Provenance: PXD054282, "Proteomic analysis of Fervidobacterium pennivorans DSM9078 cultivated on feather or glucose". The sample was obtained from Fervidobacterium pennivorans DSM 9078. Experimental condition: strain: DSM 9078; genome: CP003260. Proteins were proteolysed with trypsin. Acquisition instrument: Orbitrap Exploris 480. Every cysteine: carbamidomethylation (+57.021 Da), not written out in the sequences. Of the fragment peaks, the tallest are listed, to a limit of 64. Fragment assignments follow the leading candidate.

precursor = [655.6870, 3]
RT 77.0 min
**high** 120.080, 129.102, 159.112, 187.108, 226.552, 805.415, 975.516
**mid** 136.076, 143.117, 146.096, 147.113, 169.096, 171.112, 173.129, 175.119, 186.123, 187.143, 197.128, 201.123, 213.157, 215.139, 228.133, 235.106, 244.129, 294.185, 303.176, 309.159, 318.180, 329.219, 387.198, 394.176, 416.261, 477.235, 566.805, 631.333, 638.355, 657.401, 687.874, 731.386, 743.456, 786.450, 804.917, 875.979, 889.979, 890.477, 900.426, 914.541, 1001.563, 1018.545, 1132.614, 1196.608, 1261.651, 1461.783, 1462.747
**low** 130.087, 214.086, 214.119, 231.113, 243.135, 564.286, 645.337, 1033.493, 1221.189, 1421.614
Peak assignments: y1 = 175.119; y2 = 303.176; y3 = 416.261; y5 = 657.401; y6 = 786.450; y7 = 914.541; y8 = 1001.563; y9 = 1132.614; y9 2+ = 566.805; y10 = 1261.651; y10 2+ = 631.333; y11 2+ = 687.874; y12 = 1461.783; y12 2+ = 731.386; y13 2+ = 804.917; y15 2+ = 889.979; b2 = 187.108; b3 = 244.129; b2-H2O = 169.096; b10-H2O = 1033.493; a2 = 159.112; internal-GI-CO = 143.117; internal-GI = 171.112; internal-SL-CO = 173.129; internal-SL = 201.123; internal-LE-CO = 215.139; internal-FS = 235.106; internal-LE = 243.135; internal-GIF = 318.180; internal-FSLE = 477.235; immonium F = 120.080; y13 2+ iso1 = 805.415; y15 2+ iso1 = 890.477
Best match: SVGIFSLEMSKEQLIQR
Conf.: secure
Theoretical neutral mass: 1964.0401 Da; From protein: Replicative DNA helicase (Ferpe_0238, H9UA44); Measured neutral mass: 1964.039 Da; Residues the ladder does not order: S1-V2, Q13-L14